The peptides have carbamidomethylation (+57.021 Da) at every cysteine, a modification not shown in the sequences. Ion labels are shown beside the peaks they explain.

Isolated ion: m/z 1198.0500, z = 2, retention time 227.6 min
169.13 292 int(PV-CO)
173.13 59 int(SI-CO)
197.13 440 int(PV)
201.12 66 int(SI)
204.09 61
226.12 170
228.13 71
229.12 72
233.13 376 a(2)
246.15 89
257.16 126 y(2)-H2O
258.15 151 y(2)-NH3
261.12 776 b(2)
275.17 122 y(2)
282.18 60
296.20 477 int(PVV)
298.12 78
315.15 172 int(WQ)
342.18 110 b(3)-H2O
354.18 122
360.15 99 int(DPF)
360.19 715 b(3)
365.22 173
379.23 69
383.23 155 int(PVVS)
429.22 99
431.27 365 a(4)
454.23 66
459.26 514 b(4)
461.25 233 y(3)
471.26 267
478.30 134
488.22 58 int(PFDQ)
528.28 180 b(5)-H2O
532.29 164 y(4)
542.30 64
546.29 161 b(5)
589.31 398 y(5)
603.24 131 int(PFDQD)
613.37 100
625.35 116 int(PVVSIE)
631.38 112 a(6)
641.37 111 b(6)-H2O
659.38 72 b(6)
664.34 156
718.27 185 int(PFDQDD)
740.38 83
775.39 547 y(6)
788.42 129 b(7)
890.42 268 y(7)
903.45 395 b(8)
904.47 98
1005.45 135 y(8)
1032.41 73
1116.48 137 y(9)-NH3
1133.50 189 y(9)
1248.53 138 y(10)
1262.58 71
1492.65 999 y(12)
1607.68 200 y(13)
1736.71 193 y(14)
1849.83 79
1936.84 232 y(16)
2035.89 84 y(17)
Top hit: YPVVSIEDPFDQDDWGAWQK (confidence 99%)
Modifications: none
Molecular formula: C111H151N25O35
Monoisotopic mass: 2394.0804 Da
Explained intensity: 82%
Bonds covered: 16 of 19
Protein: Alpha-enolase (ENO1, P06733)
Observed mass: 2394.085 Da
Residues whose order the peaks leave open: Y1-P2, P9-F10, Q19-K20

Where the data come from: The specimen is from Homo sapiens. Recorded for this sample: material: colon mucosa biopsy (sigmoid); clinical group: ulcerative colitis (non-inflamed tissue); method: nanoLC C18, Q Exactive Plus, positive DDA, label-free. Fragmentation technique: HCD.